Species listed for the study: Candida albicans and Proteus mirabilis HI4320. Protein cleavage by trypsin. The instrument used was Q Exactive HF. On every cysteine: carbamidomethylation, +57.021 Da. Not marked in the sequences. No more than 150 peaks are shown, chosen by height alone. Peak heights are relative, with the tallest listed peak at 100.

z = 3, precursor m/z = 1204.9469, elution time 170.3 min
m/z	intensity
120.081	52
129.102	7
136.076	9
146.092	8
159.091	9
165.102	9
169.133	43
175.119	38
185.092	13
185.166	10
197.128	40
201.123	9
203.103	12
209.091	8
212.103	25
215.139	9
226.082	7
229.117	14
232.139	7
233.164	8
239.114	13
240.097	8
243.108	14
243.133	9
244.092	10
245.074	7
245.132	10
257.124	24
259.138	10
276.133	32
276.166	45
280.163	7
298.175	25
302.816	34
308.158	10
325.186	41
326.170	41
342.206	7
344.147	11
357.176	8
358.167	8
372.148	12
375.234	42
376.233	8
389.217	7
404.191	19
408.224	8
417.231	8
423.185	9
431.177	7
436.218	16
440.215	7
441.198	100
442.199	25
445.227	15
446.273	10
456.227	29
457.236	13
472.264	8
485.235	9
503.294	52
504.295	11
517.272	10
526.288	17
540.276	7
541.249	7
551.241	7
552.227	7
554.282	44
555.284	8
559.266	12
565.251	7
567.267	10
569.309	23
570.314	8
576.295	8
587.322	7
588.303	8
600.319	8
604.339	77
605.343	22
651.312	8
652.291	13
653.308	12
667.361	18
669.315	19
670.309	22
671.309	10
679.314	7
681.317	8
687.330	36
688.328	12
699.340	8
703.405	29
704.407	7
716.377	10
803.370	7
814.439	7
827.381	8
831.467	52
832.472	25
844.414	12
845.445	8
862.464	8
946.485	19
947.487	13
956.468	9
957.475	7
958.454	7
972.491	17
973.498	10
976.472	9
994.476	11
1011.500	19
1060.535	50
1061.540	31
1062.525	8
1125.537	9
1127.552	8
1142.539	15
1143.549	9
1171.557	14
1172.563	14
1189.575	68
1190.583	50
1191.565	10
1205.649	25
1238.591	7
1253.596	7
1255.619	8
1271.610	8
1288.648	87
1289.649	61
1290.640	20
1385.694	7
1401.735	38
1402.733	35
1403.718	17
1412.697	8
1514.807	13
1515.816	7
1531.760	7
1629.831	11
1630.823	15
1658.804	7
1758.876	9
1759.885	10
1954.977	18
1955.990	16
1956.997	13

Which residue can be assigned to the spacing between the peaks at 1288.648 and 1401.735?
Subtraction gives 113.087, which matches the residue mass of leucine or isoleucine (L/I) (113.084).

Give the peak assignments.
175.119 = y(1) +R | 276.166 = y(2) +T | 375.234 = y(3) +V | 446.273 = y(4) +A | 503.294 = y(5) +G | 604.339 = y(6) +T | 703.405 = y(7) +V | 831.467 = y(8) +Q | 946.485 = y(9) +D | 1060.535 = y(10) +N | 1189.575 = y(11) +E | 1288.648 = y(12) +V | 1401.735 = y(13) +I | 1514.807 = y(14) +L | 1629.831 = y(15) +D | 1758.876 = y(16) +E | 1954.977 = y(18) +PV | 203.103 = b(2) +TT | 445.227 = b(4) +LE | 559.266 = b(5) +N | 687.330 = b(6) +Q | 1011.500 = b(9) +PNL | 1142.539 = b(10) +M | 1255.619 = b(11) +I | 1658.804 = b(14) +FQQ | 259.138 = y(2)-NH3 | 587.322 = y(6)-NH3 | 814.439 = y(8)-NH3 | 1171.557 = y(11)-H2O | 1271.610 = y(12)-NH3 | 185.092 = b(2)-H2O | 298.175 = b(3)-H2O | 541.249 = b(5)-H2O | 669.315 = b(6)-H2O | 670.309 = b(6)-NH3 | 994.476 = b(9)-NH3 | 1125.537 = b(10)-NH3 | 1238.591 = b(11)-NH3 | 1385.694 = b(12)-NH3 | 417.231 = a(4) | 1630.823 = a(14) | 169.133 = int PV-CO | 197.128 = int PV | 201.123 = int VT | 212.103 = int PN | 215.139 = int TL | 226.082 = int EN-H2O | 229.117 = int VE | 243.108 = int NQ | 243.133 = int LE | 244.092 = int EN | 245.074 = int ED | 245.132 = int LM | 257.124 = int QQ | 276.133 = int FQ | 308.158 = int PVE-H2O | 325.186 = int PNL | 326.170 = int PVE | 357.176 = int LEN | 372.148 = int ENQ | 389.217 = int IFQ | 404.191 = int FQQ | 441.198 = int PVED | 456.227 = int PNLM | 485.235 = int LENQ | 517.272 = int IFQQ | 554.282 = int PVEDL | 569.309 = int PNLMI | 667.361 = int PVEDLI | 716.377 = int PNLMIF | 120.081 = immonium F | 442.199 = int PVED 13C | 504.295 = y(5) 13C | 555.284 = int PVEDL 13C | 570.314 = int PNLMI 13C | 605.343 = y(6) 13C | 671.309 = b(6)-NH3 13C | 688.328 = b(6) 13C | 704.407 = y(7) 13C | 832.472 = y(8) 13C | 947.487 = y(9) 13C | 1061.540 = y(10) 13C | 1143.549 = b(10) 13C | 1172.563 = y(11)-H2O 13C | 1190.583 = y(11) 13C | 1289.649 = y(12) 13C | 1402.733 = y(13) 13C | 1515.816 = y(14) 13C | 1759.885 = y(16) 13C | 1955.990 = y(18) 13C | 1956.997 = y(18) 13C2

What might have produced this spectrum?
* TTLENQPNLMIFQQPVEDLIVENDQVTGAVTR - 0.99

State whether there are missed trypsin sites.
Count: 0.

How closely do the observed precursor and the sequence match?
The mass error is +1.3 ppm, as the calculated m/z is 1204.9453.